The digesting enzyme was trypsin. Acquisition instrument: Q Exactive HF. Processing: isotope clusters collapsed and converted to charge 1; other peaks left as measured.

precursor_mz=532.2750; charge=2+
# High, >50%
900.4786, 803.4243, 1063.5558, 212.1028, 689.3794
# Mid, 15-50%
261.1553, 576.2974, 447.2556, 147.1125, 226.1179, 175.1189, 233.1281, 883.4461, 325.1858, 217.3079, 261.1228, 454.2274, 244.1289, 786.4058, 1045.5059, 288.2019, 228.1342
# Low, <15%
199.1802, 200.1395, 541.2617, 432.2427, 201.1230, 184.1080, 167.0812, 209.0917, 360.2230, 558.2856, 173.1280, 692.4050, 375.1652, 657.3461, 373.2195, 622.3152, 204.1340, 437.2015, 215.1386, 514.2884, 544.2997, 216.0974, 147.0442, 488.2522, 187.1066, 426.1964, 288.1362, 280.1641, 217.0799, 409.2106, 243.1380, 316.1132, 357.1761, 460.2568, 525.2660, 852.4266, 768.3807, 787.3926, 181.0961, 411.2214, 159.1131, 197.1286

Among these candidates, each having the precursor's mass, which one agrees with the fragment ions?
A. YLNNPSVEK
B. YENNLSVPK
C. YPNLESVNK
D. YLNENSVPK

C, i.e. YPNLESVNK.

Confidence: high, 99%
Identified fragments:
900.4786,y8
803.4243,y7
212.1028,int(PN)
689.3794,y6
261.1553,y2
576.2974,y5
447.2556,y4
147.1125,y1
233.1281,a2
883.4461,y8-17
325.1858,int(PNL)
261.1228,b2
454.2274,int(PNLE)
244.1289,y2-17
228.1342,int(NL)
200.1395,int(NL-28)
541.2617,int(PNLES)
184.1080,int(PN-28)
360.2230,y3
558.2856,y5-18
375.1652,b3
488.2522,b4
187.1066,int(SV)
217.0799,int(ES)
357.1761,int(NLE)
460.2568,a4
159.1131,int(SV-28)